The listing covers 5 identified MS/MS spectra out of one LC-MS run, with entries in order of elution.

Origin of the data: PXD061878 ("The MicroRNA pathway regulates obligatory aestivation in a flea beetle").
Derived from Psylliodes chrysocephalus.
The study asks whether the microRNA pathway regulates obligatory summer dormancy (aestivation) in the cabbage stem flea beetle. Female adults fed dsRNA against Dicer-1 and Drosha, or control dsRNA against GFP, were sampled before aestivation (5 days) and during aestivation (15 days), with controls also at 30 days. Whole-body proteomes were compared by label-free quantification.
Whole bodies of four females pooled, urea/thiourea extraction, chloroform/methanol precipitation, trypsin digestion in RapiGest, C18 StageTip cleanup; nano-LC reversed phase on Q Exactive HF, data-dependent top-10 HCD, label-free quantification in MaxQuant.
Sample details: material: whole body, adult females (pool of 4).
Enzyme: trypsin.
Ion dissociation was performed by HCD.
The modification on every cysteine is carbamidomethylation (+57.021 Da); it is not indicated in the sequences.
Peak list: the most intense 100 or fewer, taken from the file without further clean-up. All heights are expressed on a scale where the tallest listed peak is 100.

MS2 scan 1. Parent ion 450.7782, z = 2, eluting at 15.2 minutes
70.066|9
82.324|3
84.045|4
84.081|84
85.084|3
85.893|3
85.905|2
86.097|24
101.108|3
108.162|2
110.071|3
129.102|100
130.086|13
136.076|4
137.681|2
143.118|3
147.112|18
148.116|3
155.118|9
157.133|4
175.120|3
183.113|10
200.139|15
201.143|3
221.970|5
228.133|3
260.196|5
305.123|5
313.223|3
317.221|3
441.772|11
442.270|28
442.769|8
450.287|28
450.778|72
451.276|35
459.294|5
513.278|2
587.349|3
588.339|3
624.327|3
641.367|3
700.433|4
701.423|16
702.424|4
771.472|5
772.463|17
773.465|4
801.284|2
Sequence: KALEAQIK
Assignment confidence: secure, 99%
Calculated mass: 899.5440 Da
What each peak is:
ion	m/z
y1-H2O	129.102
imm(K-NH3)	84.081
precursor^2	450.778
precursor^2 13C	451.276
b4	442.270
imm(L/I)	86.097
y1	147.112
y7	772.463
y6	701.423
b2	200.139
y1-NH3	130.086
precursor-H2O^2	441.772
b2-NH3	183.113
y4	459.294
y2	260.196
y6 13C	702.424
imm(E-H2O)	84.045
y7 13C	773.465
b6	641.367
b2 13C	201.143
y5	588.339
b3	313.223
imm(K-NH3) 13C	85.084
y1 13C	148.116
a1	101.108
b6-NH3	624.327

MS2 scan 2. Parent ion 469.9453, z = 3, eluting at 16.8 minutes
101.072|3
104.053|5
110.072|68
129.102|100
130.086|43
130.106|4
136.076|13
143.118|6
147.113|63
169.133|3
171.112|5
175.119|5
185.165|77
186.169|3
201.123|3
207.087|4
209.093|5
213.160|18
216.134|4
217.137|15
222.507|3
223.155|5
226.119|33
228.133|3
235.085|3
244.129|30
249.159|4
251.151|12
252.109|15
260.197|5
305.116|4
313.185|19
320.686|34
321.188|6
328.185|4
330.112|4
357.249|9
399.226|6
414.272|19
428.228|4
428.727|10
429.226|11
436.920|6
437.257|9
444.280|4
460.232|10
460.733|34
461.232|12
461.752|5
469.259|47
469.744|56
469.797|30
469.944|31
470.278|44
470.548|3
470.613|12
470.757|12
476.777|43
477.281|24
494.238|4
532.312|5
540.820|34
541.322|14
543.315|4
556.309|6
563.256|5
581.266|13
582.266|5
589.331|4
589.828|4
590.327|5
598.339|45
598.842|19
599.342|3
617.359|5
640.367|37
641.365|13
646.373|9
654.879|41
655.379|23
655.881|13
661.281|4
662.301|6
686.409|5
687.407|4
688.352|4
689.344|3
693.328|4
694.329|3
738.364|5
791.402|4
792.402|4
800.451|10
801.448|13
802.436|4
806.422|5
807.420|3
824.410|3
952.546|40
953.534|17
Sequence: VLDKPSKPEGPLK
Assignment confidence: secure, 99%
Calculated mass: 1406.8133 Da
What each peak is:
ion	m/z
y1-H2O	129.102
a2	185.165
y1	147.113
y11^2	598.339
precursor^3 13C	470.278
y1-NH3	130.086
y9^2	476.777
y12^2	654.879
y9	952.546
b6	640.367
y10^2	540.820
b6^2	320.686
precursor^3	469.944
int(DK)	244.129
y9^2 13C	477.281
y12^2 13C	655.379
y11^2 13C	598.842
int(KPS)	313.185
y4	414.272
b2	213.160
y10^2 13C	541.322
b6 13C	641.365
y12^2 13C2	655.881
precursor^3 13C2	470.613
y3	357.249
y12^3 13C	437.257
y12^3	436.920
b6^2 13C	321.188
y11^3	399.226
y10-NH3^2	532.312
y2	260.197
y11-NH3^2 13C	590.327
y11-NH3^2	589.828
y5	543.315
y11-H2O^2	589.331
int(SK)	216.134
y1-H2O 13C	130.106
b3	328.185
a2 13C	186.169
y11^2 13C2	599.342

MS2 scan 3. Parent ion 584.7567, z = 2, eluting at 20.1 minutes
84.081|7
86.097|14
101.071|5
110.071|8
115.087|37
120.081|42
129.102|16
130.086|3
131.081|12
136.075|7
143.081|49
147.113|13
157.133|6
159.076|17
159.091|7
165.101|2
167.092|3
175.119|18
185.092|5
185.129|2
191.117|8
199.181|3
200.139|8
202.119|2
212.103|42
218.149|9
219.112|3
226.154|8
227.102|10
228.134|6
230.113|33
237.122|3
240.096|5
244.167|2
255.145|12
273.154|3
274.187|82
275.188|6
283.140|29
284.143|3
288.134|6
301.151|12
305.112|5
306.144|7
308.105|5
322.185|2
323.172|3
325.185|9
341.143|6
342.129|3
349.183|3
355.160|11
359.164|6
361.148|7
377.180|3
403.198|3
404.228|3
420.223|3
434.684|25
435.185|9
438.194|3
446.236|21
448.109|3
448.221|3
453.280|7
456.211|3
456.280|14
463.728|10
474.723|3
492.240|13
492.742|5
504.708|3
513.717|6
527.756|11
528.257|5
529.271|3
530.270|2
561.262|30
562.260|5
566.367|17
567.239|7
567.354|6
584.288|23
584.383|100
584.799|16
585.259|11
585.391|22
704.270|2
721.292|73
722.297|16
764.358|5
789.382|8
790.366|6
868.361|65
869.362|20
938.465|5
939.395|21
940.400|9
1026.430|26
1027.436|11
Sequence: AASAFCDGDVR
Assignment confidence: secure, 99%
Calculated mass: 1167.4979 Da
What each peak is:
ion	m/z
y2	274.187
y6	721.292
y7	868.361
b2	143.081
b3-H2O	212.103
imm(F)	120.081
a2	115.087
b3	230.113
y5	561.262
b4-H2O	283.140
y9	1026.430
y7^2	434.684
y8	939.395
y4	446.236
y7 13C	869.362
y1	175.119
int(AS)	159.076
y6 13C	722.297
int(AS-CO)	131.081
b4	301.151
y9 13C	1027.436
y7^2 13C	435.185
y8 13C	940.400
int(AF-CO)	191.117
int(SAF)	306.144
y6^2	361.148
y2 13C	275.188
int(SAF-H2O)	288.134
y9^2	513.717
int(FC)	308.105
int(ASAF)	377.180
b5	448.221
a5	420.223
a4	273.154
y9-H2O^2	504.708
int(AF)	219.112
b4-H2O 13C	284.143
y6-NH3	704.270
a3	202.119

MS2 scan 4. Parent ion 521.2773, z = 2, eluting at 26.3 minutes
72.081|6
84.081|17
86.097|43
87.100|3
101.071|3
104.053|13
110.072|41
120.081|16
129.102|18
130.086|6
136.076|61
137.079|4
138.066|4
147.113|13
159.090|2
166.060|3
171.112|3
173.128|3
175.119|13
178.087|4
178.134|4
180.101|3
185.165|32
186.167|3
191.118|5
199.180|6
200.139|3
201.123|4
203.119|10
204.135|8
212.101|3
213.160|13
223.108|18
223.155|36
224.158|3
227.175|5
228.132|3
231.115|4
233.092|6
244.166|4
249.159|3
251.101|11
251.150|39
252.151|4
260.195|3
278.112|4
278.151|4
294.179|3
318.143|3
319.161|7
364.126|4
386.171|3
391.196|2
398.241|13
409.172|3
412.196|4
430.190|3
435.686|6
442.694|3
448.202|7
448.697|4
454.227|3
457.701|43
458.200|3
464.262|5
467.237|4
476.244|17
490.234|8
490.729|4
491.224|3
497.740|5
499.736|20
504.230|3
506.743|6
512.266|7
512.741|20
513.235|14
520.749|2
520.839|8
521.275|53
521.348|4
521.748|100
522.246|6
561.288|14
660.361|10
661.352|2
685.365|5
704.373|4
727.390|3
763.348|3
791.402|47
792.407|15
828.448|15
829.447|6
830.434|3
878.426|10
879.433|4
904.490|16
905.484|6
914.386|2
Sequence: HLSTLWER
Assignment confidence: secure, 99%
Calculated mass: 1040.5403 Da
What each peak is:
ion	m/z
precursor^2	521.275
y6	791.402
imm(L/I)	86.097
imm(H)	110.072
b2	251.150
a2	223.155
y7	904.490
y6 13C	792.407
y1	175.119
y3	490.234
precursor-H2O^2	512.266
b2 13C	252.151
y5	704.373
a2 13C	224.158
imm(L/I) 13C	87.100
imm(W)	159.090
Probable second peptide in the scan: YSMVIEDGK, 2+, precursor 521.25. Ions: y1 147.113, y2 204.135, b2 251.101, y3 319.161, y4 448.202, y5 561.288, y8 878.426

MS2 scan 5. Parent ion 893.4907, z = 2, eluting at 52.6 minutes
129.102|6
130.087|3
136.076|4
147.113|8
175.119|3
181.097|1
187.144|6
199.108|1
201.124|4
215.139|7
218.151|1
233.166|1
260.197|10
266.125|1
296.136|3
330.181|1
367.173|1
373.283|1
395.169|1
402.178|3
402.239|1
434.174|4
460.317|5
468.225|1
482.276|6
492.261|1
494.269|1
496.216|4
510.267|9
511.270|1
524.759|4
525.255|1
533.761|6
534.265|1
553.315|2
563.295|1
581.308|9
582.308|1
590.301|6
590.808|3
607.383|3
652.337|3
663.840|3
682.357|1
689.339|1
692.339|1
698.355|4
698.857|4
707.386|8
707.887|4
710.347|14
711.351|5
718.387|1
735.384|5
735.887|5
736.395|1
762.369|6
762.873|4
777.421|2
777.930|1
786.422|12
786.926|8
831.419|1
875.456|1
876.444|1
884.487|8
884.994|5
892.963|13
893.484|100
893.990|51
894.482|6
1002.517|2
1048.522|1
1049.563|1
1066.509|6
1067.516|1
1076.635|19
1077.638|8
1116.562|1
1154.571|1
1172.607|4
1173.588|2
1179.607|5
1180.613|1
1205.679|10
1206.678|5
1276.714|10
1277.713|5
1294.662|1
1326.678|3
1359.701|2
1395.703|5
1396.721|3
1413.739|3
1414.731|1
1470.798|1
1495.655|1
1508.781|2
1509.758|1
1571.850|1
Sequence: TITGHAEPTSALFSIIK
Assignment confidence: secure, 99%
Calculated mass: 1784.9672 Da
What each peak is:
ion	m/z
y10	1076.635
b7	710.347
y15^2	786.422
y2	260.197
y11	1205.679
y12	1276.714
b6	581.308
b5	510.267
y10 13C	1077.638
y15^2 13C	786.926
y13^2	707.386
y1	147.113
precursor-H2O^2	884.487
b2	215.139
a5	482.276
b12^2	590.301
a2	187.144
y1-H2O	129.102
b11	1066.509
b11^2	533.761
y14^2	735.887
b14-H2O	1395.703
y11 13C	1206.678
y12 13C	1277.713
precursor-H2O^2 13C	884.994
b12	1179.607
y4	460.317
b7 13C	711.351
b11-H2O^2	524.759
y13^2 13C	707.887
b14-H2O^2 13C	698.857
int(SI)	201.124
b14-H2O^2	698.355
y1-NH3	130.087
b12^2 13C	590.808
int(TGH)	296.136
b13^2	663.840
y5	607.383
b13	1326.678
b15-H2O	1508.781
y15-H2O^2	777.421
int(TGHA)	367.173
b6 13C	582.308
b11-H2O^2 13C	525.255
int(PT-H2O)	181.097
b5 13C	511.270
int(PT)	199.108
y14^2 13C	736.395
y3	373.283
y15	1571.850
a7	682.357
b12 13C	1180.613
b11^2 13C	534.265
int(GHA)	266.125
y14	1470.798
b11-H2O	1048.522
b11 13C	1067.516
b6-H2O	563.295
b7-H2O	692.339
int(GHAE)	395.169
b5-H2O	492.261